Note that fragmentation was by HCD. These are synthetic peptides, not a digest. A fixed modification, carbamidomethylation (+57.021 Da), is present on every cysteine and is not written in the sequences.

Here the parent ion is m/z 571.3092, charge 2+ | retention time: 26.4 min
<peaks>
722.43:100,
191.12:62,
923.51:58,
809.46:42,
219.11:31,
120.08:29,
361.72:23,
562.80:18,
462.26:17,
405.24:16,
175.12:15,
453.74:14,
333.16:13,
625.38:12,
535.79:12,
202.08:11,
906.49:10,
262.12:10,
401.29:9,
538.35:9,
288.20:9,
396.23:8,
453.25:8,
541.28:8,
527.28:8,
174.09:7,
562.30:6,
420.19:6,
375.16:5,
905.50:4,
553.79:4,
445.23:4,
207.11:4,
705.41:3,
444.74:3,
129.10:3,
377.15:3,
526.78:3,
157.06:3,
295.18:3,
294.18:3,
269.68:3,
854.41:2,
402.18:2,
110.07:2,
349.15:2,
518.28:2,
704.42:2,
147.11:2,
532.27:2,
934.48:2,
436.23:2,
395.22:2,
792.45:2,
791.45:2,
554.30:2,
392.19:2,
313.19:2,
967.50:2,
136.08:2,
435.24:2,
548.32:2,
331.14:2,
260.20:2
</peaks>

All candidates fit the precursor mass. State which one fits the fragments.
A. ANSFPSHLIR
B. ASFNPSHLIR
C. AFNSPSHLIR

AFNSPSHLIR, labeled C.

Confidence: 99%
Assigned peaks:
imm H 110.07
imm F 120.08
int NS-CO 174.09
y1 175.12
a2 191.12
int NS 202.08
b2 219.11
int FN 262.12
y2 288.20
y5(2+) 313.19
int FNS-H2O 331.14
b3 333.16
int FNS 349.15
y6(2+) 361.72
a4 392.19
y7-H2O(2+) 396.23
y3 401.29
b4-H2O 402.18
y7(2+) 405.24
b4 420.19
int PSHL 435.24
y8-H2O(2+) 453.25
y8-NH3(2+) 453.74
y8(2+) 462.26
y9-H2O(2+) 526.78
y9-NH3(2+) 527.28
y9(2+) 535.79
y4 538.35
int PSHLI 548.32
precursor-H2O(2+) 562.30
precursor-NH3(2+) 562.80
y5 625.38
y6-H2O 704.42
y6-NH3 705.41
y6 722.43
y7-H2O 791.45
y7 809.46
b8 854.41
y8-H2O 905.50
y8-NH3 906.49
y8 923.51
b9 967.50